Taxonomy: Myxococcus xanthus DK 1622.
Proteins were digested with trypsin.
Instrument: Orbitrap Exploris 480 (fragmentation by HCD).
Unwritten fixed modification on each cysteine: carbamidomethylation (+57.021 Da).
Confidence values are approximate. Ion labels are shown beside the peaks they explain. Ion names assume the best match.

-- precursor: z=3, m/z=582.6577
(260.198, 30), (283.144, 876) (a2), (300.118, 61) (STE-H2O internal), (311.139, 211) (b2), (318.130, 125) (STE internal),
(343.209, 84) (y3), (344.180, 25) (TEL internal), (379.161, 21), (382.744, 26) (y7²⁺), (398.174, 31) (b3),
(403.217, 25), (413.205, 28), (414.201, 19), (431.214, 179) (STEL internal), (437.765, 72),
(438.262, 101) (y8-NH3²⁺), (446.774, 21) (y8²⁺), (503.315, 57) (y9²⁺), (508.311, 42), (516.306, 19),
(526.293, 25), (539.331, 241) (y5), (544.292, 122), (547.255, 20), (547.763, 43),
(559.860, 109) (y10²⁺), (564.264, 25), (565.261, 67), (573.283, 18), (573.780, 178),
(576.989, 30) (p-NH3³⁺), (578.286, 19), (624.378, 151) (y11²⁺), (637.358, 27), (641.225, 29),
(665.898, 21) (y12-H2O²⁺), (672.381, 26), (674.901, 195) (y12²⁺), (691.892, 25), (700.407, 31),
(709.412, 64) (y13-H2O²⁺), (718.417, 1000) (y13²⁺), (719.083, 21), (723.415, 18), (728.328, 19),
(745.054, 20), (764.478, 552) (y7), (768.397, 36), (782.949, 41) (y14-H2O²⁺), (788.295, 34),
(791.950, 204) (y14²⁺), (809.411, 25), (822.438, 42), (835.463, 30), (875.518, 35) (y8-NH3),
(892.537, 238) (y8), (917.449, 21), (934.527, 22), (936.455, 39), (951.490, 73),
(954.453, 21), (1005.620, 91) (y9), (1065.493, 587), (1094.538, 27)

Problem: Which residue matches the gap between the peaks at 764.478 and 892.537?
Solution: Observed difference: 128.059. Matching residue: glutamine (Q). Residue mass: 128.059.

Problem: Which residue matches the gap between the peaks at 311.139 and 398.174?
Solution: The interval measures 87.035 and matches serine (S), residue mass 87.032.

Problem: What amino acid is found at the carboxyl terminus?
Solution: Arginine (R).

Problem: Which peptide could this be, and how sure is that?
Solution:
  YFSTELIQPKPVPAR	very high, 99%

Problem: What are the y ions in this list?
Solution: y3, y5, y7, y8, y9, y10, y11, y12, y13 and y14.

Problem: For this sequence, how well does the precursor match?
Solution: Computed m/z 582.6577, giving 0.0 ppm error.

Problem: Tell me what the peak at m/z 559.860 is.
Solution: At m/z 559.860: y10²⁺, corresponding to the last 10 residues (LIQPKPVPAR), charge 2+.